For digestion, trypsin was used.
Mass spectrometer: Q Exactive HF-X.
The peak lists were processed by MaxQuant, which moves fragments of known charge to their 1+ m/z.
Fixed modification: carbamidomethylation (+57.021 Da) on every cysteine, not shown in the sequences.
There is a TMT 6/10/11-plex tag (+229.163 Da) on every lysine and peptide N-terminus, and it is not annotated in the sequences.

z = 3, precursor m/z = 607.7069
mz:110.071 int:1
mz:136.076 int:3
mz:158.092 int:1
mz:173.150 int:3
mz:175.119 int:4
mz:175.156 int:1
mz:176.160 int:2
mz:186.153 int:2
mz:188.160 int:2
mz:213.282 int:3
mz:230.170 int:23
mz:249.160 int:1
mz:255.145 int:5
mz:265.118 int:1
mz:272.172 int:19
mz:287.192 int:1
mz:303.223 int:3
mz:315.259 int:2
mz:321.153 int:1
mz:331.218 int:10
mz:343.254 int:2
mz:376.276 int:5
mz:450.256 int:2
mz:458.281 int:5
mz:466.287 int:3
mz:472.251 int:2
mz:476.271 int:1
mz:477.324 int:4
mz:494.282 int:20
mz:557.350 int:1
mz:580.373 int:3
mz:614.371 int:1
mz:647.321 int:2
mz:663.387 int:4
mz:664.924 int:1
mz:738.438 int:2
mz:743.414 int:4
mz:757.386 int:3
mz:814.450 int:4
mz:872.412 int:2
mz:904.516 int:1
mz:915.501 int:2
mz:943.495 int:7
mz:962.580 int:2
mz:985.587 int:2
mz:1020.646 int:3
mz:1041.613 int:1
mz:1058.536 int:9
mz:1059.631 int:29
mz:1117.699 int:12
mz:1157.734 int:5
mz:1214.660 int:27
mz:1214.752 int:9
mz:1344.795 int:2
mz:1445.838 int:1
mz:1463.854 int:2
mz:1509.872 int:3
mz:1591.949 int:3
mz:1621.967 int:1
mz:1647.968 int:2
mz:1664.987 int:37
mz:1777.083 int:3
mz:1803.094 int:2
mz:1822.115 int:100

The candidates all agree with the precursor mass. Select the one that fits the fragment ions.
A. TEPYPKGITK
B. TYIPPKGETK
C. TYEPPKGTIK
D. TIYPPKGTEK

Chosen: B (TYIPPKGETK). Matched ions (b and y): 5 for A, 10 for B, 4 for C and 7 for D.

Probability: 0.99
Ions assigned: {"136.08": "Y immonium", "230.17": "cleaved tag", "303.22": "a1", "331.22": "b1", "376.28": "y1", "466.29": "a2", "476.27": "b2-H2O", "477.32": "y2", "494.28": "b2", "663.39": "y4", "1020.65": "y5", "1117.70": "y6", "1214.75": "y7", "1344.80": "b8", "1445.84": "b9"}